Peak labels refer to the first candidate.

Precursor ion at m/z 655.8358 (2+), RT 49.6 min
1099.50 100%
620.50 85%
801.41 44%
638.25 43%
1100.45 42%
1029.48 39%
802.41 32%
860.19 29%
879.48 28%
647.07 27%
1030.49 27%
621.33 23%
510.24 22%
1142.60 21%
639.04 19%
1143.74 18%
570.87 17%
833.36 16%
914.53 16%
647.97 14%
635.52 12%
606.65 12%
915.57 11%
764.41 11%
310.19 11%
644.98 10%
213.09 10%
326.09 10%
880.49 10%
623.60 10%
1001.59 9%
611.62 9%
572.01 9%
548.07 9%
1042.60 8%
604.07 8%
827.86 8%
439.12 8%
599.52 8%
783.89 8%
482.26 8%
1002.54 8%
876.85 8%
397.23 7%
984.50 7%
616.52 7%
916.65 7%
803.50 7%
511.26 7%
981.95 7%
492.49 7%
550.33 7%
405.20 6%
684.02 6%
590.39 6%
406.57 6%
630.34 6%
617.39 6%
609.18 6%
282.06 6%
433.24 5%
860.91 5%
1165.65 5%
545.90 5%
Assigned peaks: 310.19 [y2 +YK], 439.12 [y3 +E], 638.25 [y5 +QA], 801.41 [y6 +Y], 914.53 [y7 +L], 1029.48 [y8 +D], 1142.60 [y9 +L], 620.50 [y10++ +P], 282.06 [b3 +APL], 397.23 [b4 +D], 1001.59 [b9], 984.50 [b9-NH3], 482.26 [a5], 510.24 [y4 or b5], 647.07 [parent-H2O++], 915.57 [y7 13C], 1030.49 [y8 13C], 1143.74 [y9 13C]
Candidate sequences:
- APLDLYQAEYK (99%)
Chemical formula: C61H91N13O19
Theoretical neutral mass: 1309.6554 Da
Error: +1.2 ppm
Protein match: Chaperone protein HtpG (htpG, A0A4Q0T0V5)
Observed mass: 1309.657 Da
Order not fixed by the main ion series: Q7-A8, Y10-K11

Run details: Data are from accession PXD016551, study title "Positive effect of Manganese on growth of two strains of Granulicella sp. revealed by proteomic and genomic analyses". Derived from Granulicella sp. Recorded for this sample: strain: WH15; genome: CP042596; material: cells (cytosolic protein extract); time: day 4 of growth; medium: PSYL5 medium. The enzyme used for digestion was trypsin. Which instrument and fragmentation? LTQ Orbitrap Velos and CID. Low-resolution MS/MS; allow 0.5 m/z on fragment masses.